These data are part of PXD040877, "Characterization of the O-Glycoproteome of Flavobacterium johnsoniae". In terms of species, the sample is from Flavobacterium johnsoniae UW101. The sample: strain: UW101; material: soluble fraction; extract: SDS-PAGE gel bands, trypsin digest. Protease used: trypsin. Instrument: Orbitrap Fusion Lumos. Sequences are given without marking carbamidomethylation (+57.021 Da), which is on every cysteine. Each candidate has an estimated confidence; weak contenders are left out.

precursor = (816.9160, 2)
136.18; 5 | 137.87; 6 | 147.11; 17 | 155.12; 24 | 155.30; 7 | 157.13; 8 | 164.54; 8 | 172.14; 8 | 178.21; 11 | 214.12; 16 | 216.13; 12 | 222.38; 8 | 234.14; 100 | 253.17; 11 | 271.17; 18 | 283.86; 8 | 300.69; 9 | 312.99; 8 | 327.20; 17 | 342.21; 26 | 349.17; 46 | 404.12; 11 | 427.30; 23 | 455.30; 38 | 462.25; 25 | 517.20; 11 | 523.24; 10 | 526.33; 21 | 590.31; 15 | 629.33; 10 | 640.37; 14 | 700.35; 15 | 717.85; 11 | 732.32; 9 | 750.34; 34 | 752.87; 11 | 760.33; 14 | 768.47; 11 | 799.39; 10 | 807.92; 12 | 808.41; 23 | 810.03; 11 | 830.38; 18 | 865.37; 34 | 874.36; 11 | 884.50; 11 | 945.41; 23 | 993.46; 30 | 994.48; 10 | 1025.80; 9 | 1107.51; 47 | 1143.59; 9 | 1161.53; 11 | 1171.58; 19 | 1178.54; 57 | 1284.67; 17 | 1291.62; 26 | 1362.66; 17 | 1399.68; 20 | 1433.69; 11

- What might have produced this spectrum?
  1. KAAALANKDCGAIDSK - almost certain

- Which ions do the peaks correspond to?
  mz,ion
234.14,y2
1178.54,y11
1107.51,y10
349.17,y3
455.30,b5
865.37,y8
750.34,y7
993.46,y9
1291.62,y12
342.21,b4
462.25,y4
427.30,a5
808.41,precursor-NH3++
526.33,b6
1399.68,b14
1171.58,b12
271.17,b3
1284.67,b13
1362.66,y13
327.20,int. AAAL
147.11,y1
214.12,int. AAA
700.35,b14++
590.31,y6
640.37,b7
216.13,y2-H2O
807.92,precursor-H2O++
404.12,int. DCGA
768.47,b8
1433.69,y14
752.87,y15++
253.17,b3-H2O
732.32,y7-H2O
1143.59,a12
172.14,a2

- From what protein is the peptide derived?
  Aspartate ammonia-lyase (Fjoh_3403, A5FEE7), residues 55 to 70.

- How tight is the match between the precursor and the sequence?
  The error is -7.7 ppm, given a calculated m/z of 816.9223.

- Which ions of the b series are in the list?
  b3, b4, b5, b6, b7, b8, b12, b13 and b14.

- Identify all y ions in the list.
  y1, y2, y3, y4, y6, y7, y8, y9, y10, y11, y12, y13, y14 and y15.